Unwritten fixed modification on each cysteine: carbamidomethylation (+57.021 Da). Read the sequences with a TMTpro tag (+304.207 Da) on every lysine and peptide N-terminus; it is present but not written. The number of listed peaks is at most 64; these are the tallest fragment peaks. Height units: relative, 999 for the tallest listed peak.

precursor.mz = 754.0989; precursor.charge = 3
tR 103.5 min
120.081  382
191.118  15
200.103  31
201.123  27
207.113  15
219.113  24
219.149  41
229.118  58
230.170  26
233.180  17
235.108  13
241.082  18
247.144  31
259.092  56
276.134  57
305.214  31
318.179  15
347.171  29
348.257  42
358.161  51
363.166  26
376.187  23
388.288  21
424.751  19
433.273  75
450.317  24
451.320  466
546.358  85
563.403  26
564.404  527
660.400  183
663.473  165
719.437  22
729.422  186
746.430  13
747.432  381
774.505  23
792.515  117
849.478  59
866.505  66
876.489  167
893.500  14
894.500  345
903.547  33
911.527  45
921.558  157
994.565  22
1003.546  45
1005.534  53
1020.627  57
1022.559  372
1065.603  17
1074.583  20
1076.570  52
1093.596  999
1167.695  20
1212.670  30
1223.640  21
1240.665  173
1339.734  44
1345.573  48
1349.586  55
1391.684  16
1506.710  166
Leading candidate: QINSFQAFVEEVLK
Conf.: 99%
Explained intensity: 90%; Backbone bonds with an ion: 13 of 13; Precursor neutral mass: 2259.275 Da; Residues the ladder does not order: none
Ion assignments: b7 at 1093.596 | y2 at 564.404 | y1 at 451.320 | Imm-F at 120.081 | b4 at 747.432 | b6 at 1022.559 | b5 at 894.500 | b4-H2O at 729.422 | b3 at 660.400 | b8 at 1240.665 | b5-H2O at 876.489 | y3 at 663.473 | y5 at 921.558 | y4 at 792.515 | b2 at 546.358 | b1 at 433.273 | a5 at 866.505 | int(VE) at 229.118 | int(FQ) at 276.134 | y6 at 1020.627 | int(EE) at 259.092 | b6-NH3 at 1005.534 | b7-NH3 at 1076.570 | int(VEE) at 358.161 | b9 at 1339.734 | int(FV-CO) at 219.149 | y5-H2O at 903.547 | intact tag at 305.214 | int(FV) at 247.144 | int(QA) at 200.103 | a8 at 1212.670 | int(FQA) at 347.171 | int(VE-CO) at 201.123 | int(SFQ) at 363.166 | int(AF) at 219.113 | int(FVE) at 376.187 | y4-H2O at 774.505 | a6 at 994.565 | a4 at 719.437 | b8-NH3 at 1223.640 | y7 at 1167.695 | int(EE-H2O) at 241.082 | a7 at 1065.603 | int(SF-CO) at 207.113 | int(AFV) at 318.179 | int(AF-CO) at 191.118 | int(SF) at 235.108

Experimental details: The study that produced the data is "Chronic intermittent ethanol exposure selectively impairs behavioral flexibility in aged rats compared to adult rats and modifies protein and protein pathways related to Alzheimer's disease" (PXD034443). Sample source (organism): Rattus norvegicus. Conditions of this sample: material: hippocampus; time: aged (70 weeks old at start); tmt mix: ethanol gavage and water gavage rats; fraction: 10. Proteins were cut into peptides with trypsin. MS/MS acquired on Q Exactive HF.